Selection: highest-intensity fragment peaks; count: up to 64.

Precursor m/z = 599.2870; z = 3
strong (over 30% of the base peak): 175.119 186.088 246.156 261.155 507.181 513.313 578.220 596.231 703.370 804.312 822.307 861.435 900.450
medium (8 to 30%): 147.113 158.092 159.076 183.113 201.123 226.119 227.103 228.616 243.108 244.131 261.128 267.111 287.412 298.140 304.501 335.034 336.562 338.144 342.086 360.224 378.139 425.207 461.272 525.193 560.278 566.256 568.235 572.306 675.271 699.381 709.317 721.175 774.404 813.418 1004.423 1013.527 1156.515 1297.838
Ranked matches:
1. EEEHAPELSANQTVNK - confident, 99%
Modifications: none | Error: +0.4 ppm | Matched intensity: 63% | Bond coverage: 9 of 15 | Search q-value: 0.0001 | Protein's organism: Homo sapiens | Order not shown by the fragments: E1-H4, P6-L8, N11-Q12
Fragment matches: 147.11 -> y1, 261.16 -> y2, 360.22 -> y3, 461.27 -> y4, 703.37 -> y6, 774.40 -> y7, 861.44 -> y8, 525.19 -> b4, 596.23 -> b5, 244.13 -> y2-17, 572.31 -> y5-17, 507.18 -> b4-18, 578.22 -> b5-18, 675.27 -> b6-18, 338.14 -> b6-18(2+), 804.31 -> b7-18, 1004.42 -> b9-18, 568.24 -> a5, 158.09 -> internal-AN-28, 159.08 -> internal-SA, 183.11 -> internal-LS-18, 186.09 -> internal-AN, 201.12 -> internal-LS, 227.10 -> internal-PE, 243.11 -> internal-NQ, 298.14 -> internal-APE

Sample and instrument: Sample: Homo sapiens. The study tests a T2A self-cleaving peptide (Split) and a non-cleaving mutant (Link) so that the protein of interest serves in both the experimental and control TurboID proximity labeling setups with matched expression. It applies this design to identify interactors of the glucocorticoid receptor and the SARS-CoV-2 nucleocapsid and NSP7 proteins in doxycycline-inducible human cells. Experimental condition: material: cells; extract: streptavidin pull-down of biotinylated proteins. enzyme=trypsin. What were the spectra measured on? Q Exactive HF. Fragment m/z values are singly charged equivalents where a charge could be assigned, and as recorded otherwise.